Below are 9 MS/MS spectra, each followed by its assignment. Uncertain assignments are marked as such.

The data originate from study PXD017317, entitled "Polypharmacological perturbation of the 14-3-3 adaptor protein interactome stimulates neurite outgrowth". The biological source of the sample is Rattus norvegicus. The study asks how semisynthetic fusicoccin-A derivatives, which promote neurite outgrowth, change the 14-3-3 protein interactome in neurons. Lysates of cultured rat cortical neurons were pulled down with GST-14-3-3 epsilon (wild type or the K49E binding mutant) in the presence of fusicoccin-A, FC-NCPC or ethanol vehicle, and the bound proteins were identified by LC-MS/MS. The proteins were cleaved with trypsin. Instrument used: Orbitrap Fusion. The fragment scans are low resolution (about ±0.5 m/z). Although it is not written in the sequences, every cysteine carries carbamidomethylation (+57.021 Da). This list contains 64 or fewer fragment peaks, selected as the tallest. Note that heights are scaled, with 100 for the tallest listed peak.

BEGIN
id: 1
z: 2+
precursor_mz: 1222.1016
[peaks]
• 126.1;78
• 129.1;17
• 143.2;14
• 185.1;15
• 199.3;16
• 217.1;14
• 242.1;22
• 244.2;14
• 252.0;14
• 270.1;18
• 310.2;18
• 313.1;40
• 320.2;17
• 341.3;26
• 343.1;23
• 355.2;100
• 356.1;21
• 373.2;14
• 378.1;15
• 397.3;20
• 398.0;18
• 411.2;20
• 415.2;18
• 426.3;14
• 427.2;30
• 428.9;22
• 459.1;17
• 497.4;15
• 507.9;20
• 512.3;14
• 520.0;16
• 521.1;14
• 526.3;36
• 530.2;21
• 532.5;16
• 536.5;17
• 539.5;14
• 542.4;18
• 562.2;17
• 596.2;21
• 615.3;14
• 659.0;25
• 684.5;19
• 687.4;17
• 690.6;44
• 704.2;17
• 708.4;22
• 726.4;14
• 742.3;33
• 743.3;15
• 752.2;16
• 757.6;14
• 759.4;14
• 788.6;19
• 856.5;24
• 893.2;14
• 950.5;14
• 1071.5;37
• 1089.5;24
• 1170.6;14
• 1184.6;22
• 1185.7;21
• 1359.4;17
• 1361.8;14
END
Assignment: unassigned

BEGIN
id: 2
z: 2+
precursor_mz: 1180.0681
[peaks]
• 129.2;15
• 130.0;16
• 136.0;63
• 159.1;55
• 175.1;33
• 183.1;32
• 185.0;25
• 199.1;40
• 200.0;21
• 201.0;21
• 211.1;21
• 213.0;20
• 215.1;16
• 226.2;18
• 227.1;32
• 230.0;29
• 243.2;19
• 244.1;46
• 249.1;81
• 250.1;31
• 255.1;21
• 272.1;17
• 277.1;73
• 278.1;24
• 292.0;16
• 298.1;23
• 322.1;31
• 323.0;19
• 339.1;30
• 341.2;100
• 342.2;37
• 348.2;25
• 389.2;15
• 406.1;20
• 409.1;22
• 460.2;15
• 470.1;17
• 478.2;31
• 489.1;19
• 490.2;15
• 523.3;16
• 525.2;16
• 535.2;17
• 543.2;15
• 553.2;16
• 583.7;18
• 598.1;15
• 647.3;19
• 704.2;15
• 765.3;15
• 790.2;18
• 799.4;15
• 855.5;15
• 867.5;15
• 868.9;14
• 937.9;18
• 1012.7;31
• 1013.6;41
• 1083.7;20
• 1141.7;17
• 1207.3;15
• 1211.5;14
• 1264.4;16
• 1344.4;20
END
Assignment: no reliable match

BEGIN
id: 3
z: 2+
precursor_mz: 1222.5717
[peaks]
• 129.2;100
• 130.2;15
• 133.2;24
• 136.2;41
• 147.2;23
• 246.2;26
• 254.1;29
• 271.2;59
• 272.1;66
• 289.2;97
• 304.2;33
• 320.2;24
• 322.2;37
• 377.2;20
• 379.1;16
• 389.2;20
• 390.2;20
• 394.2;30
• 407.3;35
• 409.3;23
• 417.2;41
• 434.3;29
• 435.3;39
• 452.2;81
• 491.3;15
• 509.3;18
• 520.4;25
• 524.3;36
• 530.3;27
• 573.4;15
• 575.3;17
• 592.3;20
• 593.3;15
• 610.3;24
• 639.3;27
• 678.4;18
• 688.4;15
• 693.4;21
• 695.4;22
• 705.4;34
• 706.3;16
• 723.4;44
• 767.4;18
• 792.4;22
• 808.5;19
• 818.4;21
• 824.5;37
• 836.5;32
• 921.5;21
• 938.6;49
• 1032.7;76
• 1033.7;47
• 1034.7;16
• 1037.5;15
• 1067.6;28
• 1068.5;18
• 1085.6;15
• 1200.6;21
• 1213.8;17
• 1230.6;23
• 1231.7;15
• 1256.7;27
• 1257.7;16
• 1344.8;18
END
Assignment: CKYGTLIYTNYENGKDDYVK, 99%
Ions assigned:
y_1: 147.2
y_2: 246.2
y_3: 409.3
y_4: 524.3
y_5: 639.3
y_6: 767.4
y_7: 824.5
y_8: 938.6
y_9: 1067.6
y_10: 1230.6
y_11: 1344.8
b_2: 289.2
b_3: 452.2
b_4: 509.3
b_5: 610.3
b_6: 723.4
b_7: 836.5
y_1-H2O: 129.2
y_8-NH3: 921.5
b_2-H2O: 271.2
b_2-NH3: 272.1
b_3-H2O: 434.3
b_3-NH3: 435.3
b_4-H2O: 491.3
b_5-H2O: 592.3
b_6-H2O: 705.4
b_7-H2O: 818.4
a_1: 133.2
a_6: 695.4
a_7: 808.5
parent-H2O++: 1213.8
imm Y: 136.2
y_9 isotope: 1068.5
y_10 isotope: 1231.7

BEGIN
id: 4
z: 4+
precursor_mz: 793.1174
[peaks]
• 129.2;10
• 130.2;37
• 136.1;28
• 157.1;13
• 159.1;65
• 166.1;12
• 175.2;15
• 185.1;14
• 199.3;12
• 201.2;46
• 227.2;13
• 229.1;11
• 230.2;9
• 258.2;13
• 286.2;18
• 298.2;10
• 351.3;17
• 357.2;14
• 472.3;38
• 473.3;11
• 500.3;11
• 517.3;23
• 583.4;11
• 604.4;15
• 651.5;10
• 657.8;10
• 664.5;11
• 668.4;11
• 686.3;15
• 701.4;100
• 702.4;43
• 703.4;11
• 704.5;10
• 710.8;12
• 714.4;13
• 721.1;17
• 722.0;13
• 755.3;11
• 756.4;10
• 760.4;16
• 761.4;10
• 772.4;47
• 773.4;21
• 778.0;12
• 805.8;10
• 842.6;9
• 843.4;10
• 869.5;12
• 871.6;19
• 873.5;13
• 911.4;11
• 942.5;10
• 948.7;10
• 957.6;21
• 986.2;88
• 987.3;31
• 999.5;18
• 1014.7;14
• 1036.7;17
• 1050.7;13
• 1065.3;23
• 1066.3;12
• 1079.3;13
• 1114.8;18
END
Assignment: ASWDHASMLPHHALEDDGWAAVAPSPSSAR, 99%
Ions assigned:
y_1: 175.2
y_5: 517.3
y_6: 604.4
y_7: 701.4
y_7++: 351.3
y_8: 772.4
y_9: 871.6
y_10: 942.5
b_6: 668.4
b_7: 755.3
b_9: 999.5
b_14++: 778.0
b_15++: 842.6
b_17++: 957.6
b_18++: 986.2
b_19++: 1079.3
b_20++: 1114.8
y_1-H2O: 157.1
b_17-H2O++: 948.7
y_5-NH3 or b_9++: 500.3
y_7 isotope: 702.4
y_8 isotope: 773.4

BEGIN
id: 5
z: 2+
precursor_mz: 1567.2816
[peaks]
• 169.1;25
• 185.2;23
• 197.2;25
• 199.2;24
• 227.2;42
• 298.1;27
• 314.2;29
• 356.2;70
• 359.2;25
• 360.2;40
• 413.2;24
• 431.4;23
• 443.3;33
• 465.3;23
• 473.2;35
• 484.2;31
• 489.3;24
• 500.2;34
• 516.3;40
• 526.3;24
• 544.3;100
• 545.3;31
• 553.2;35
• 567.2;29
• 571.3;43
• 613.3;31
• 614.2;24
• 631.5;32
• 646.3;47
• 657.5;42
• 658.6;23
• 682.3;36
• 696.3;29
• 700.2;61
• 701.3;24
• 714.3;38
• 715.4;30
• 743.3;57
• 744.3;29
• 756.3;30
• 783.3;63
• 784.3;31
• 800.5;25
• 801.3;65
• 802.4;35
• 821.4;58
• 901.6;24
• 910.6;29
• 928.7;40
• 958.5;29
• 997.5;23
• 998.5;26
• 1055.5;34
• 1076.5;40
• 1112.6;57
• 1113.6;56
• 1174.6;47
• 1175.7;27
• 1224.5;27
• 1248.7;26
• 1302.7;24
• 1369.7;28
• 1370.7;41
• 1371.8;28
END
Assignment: SPEEGAETPVYLALLPPGAEGPHGQFVQDK, 90%
Ions assigned:
y_4: 489.3
y_7: 821.4
y_8: 958.5
y_9: 1055.5
y_10: 1112.6
y_13: 1369.7
b_2: 185.2
b_3: 314.2
b_4: 443.3
b_5: 500.2
b_6: 571.3
b_7: 700.2
b_8: 801.3
b_10: 997.5
y_11-NH3: 1224.5
b_6-H2O: 553.2
b_7-H2O: 682.3
b_8-H2O: 783.3
b_7 isotope: 701.3
b_8-H2O isotope: 784.3
b_8 isotope: 802.4

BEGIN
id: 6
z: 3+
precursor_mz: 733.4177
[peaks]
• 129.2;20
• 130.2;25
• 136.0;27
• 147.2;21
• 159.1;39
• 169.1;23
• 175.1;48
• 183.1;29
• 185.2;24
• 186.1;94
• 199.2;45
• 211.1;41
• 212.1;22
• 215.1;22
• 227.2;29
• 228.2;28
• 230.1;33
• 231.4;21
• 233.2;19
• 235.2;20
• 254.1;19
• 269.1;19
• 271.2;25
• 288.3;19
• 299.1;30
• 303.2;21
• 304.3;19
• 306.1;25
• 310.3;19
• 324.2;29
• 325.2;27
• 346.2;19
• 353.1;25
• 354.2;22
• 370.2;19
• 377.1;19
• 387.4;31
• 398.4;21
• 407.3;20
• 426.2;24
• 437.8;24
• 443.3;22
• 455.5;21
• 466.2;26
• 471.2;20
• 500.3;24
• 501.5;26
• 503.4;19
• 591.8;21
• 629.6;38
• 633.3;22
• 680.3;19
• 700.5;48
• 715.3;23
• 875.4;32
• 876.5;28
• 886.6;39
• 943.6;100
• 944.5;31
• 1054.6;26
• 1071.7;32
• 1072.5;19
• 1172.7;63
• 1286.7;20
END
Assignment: ANLAAYVPLLTQGWAEILVR, 99%
Ions assigned:
y_1: 175.1
y_3: 387.4
y_4: 500.3
y_5: 629.6
y_6: 700.5
y_7: 886.6
y_8: 943.6
y_9: 1071.7
y_10: 1172.7
b_2: 186.1
b_3: 299.1
b_4: 370.2
y_9-NH3: 1054.6
b_2-NH3: 169.1
a_3: 271.2
imm Y: 136.0
imm W: 159.1
y_8 isotope: 944.5
y_9 isotope: 1072.5

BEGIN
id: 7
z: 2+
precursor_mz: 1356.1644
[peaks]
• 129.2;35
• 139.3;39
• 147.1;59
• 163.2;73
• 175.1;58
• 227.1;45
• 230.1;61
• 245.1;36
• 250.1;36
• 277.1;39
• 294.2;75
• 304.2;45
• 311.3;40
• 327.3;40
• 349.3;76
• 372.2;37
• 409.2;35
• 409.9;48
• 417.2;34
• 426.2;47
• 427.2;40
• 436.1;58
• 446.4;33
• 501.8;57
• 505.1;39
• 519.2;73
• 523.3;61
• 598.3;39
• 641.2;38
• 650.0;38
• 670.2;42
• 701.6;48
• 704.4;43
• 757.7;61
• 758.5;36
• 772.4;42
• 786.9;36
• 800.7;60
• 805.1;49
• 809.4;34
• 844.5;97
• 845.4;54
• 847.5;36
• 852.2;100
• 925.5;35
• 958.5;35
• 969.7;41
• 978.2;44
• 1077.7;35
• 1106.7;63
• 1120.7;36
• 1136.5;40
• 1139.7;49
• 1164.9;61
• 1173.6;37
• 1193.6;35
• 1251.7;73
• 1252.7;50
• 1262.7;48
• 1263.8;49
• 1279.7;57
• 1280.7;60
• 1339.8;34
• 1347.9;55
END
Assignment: RHPQPLAASFSSPGSSLFSSFSSAMK, 90%
Ions assigned:
y_1: 147.1
y_3: 349.3
y_5: 523.3
y_6: 670.2
y_8: 844.5
b_2: 294.2
b_4: 519.2
b_7: 800.7
b_9: 958.5
b_12: 1279.7
b_5-H2O: 598.3
a_1 or y_1-H2O: 129.2
y_8 isotope: 845.4

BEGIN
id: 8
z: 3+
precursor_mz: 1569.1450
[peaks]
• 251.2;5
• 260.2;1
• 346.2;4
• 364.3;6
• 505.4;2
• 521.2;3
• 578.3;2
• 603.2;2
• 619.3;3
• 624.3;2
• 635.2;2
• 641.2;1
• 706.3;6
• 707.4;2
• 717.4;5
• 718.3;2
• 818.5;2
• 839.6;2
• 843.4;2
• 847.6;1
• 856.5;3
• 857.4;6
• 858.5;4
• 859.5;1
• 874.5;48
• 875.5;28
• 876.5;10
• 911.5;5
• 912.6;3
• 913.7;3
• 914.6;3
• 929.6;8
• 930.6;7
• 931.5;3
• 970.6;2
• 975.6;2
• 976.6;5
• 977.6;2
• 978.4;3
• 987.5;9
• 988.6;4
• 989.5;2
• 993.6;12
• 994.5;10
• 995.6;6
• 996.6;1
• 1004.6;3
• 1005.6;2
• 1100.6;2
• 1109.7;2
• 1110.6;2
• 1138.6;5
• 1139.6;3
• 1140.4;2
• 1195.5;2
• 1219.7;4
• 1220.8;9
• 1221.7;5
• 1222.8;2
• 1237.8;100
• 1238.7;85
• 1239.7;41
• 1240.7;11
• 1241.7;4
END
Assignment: unassigned

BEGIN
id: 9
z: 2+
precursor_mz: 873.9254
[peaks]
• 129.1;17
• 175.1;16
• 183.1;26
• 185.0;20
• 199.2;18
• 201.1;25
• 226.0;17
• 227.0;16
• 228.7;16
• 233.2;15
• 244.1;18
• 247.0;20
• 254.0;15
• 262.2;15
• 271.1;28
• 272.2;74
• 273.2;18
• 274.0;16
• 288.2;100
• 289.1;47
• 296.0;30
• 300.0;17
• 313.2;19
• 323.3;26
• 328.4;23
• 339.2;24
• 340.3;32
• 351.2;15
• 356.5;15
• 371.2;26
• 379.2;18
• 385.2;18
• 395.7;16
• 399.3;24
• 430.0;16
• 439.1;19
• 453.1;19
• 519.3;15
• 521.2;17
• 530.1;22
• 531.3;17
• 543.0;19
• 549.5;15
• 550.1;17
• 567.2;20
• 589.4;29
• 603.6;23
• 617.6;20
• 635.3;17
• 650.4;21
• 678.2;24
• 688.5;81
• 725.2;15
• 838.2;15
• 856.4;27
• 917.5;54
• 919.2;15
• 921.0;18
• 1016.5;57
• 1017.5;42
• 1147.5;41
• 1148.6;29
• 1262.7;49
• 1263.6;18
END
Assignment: no confident match